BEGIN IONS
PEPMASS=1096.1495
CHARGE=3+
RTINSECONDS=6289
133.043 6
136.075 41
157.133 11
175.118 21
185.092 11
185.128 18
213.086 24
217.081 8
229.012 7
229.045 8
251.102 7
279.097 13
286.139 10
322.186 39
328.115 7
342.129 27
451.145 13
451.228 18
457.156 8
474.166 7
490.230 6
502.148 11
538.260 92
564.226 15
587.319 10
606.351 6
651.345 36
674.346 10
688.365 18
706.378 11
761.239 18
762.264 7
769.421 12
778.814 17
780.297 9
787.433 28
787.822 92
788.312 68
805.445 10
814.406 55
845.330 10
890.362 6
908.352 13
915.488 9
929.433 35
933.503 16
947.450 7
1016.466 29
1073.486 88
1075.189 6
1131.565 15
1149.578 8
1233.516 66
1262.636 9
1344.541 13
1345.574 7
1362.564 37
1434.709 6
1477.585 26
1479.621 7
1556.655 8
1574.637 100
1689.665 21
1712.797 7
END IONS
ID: ALLGSYTVQSELGDYDPDEC[Carbamidomethyl]GSDYISEFR
Match probability: 0.99
Calculated mass: 3285.4296 Da
Intensity explained: 82%
Cleavages seen: 20 of 28
Organism: Homo sapiens
Observed mass: 3285.427 Da
Residues the ladder does not order: A1-L2, L3-T7, S10-E11, L12-D14
Annotated peaks: 175.118 y1 +R, 322.186 y2 +F, 451.228 y3 +E, 538.260 y4 +S, 651.345 y5 +I, 814.406 y6 +Y, 929.433 y7 +D, 1016.466 y8 +S, 1073.486 y9 +G, 1233.516 y10 +C[Carbamidomethyl], 1362.564 y11 +E, 1477.585 y12 +D, 1574.637 y13 +P, 787.822 y13 2+, 1689.665 y14 +D, 845.330 y14 2+, 185.128 b2 +AL, 706.378 b7, 805.445 b8 +V, 933.503 b9 +Q, 1149.578 b11 +SE, 1434.709 b14 +LGD, 1712.797 b16 +YD, 1344.541 y11-H2O, 778.814 y13-H2O 2+, 587.319 b6-H2O, 688.365 b7-H2O, 787.433 b8-H2O, 915.488 b9-H2O, 1131.565 b11-H2O, 157.133 a2, 185.092 int. DP-CO, 213.086 int. DP, 217.081 int. SE, 251.102 int. SY, 279.097 int. DY, 286.139 int. LGD, 328.115 int. DPD, 342.129 int. PDE, 451.145 int. GDYD, 457.156 int. DPDE, 133.043 imm(C(cam)), 136.075 imm(Y)

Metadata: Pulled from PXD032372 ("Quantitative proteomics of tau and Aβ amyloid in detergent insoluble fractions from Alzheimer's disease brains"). Species of origin: Homo sapiens. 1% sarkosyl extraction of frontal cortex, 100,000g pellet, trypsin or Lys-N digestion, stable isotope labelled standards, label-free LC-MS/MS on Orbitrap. Sample details: material: frontal cortex; clinical group: Alzheimer's disease. Protein digestion was performed with trypsin. Acquisition details: instrument Orbitrap Eclipse, fragmentation HCD.